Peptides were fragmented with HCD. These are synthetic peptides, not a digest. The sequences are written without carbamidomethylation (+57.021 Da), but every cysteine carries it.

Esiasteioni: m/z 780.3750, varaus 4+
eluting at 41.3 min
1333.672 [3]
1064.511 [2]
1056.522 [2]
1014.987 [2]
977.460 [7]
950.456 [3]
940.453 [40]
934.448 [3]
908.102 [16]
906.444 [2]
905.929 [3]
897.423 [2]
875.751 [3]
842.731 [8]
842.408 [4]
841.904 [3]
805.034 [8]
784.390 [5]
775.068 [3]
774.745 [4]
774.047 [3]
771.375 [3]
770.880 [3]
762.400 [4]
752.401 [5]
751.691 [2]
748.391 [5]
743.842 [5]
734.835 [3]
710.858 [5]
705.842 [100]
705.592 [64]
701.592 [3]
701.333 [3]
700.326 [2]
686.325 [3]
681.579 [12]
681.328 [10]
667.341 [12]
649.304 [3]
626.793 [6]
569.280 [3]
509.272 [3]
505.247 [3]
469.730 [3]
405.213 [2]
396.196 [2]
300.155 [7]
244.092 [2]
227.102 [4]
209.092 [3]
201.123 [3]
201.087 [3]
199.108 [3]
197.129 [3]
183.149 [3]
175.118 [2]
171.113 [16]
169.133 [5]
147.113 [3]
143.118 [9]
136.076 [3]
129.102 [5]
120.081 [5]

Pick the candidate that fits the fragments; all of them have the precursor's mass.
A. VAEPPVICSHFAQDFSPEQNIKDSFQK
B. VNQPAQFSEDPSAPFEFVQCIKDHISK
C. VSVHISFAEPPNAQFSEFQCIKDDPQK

VAEPPVICSHFAQDFSPEQNIKDSFQK (A). Matched fragment ions of the b and y series: 17 for A, 1 for B and 1 for C.

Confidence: highly likely
Fragment matches:
y1	147.11
y4	509.27
y11	1333.67
y11++	667.34
y12++	710.86
y13++	784.39
y14++	841.90
y15++	905.93
y17++	1014.99
y19+++	751.69
y20+++	805.03
y21+++	842.73
y22+++	875.75
y23+++	908.10
y24+++	940.45
y24++++	705.59
b2	171.11
b3	300.16
y1-H2O	129.10
y3-NH3	405.21
y15-NH3++	897.42
a2	143.12
imm. F	120.08
y24++++ 13C	705.84
y14++ 13C	842.41